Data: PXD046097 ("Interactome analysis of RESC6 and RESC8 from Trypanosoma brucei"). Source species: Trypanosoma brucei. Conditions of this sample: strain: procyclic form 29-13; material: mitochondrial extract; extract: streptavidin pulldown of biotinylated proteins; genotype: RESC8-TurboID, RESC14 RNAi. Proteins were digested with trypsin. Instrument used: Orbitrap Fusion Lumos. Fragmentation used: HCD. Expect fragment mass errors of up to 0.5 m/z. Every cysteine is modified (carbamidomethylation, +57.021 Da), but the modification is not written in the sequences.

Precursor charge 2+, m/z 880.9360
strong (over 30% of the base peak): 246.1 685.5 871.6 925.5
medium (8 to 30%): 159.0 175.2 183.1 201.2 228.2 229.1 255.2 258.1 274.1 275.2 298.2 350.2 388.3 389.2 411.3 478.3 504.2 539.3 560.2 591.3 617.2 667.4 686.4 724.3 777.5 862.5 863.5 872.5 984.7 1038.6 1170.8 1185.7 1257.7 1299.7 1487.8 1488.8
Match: CIDDSGELWPSLLQK
Confidence in the match: very high
Other possibilities: none
Calculated mass: 1759.8451 Da
Precursor error: +7.0 ppm
Matched intensity: 58%
Backbone bonds with an ion: 9 of 14
Protein match: Cytoskeleton-associated protein CAP5.5, putative (Tb04.1D20.740, Q57XZ9)
Protein's organism: Trypanosoma brucei
Observed mass: 1759.857 Da
Fragment matches:
* 275.2 = y2
* 388.3 = y3
* 685.5 = y6
* 871.6 = y7
* 984.7 = y8
* 1170.8 = y10
* 1257.7 = y11
* 1487.8 = y13
* 274.1 = b2
* 389.2 = b3
* 504.2 = b4
* 591.3 = b5
* 258.1 = y2-NH3
* 667.4 = y6-H2O
* 246.1 = a2
* 159.0 = immonium W
* 686.4 = y6 M+1
* 872.5 = y7 M+1
* 1488.8 = y13 M+1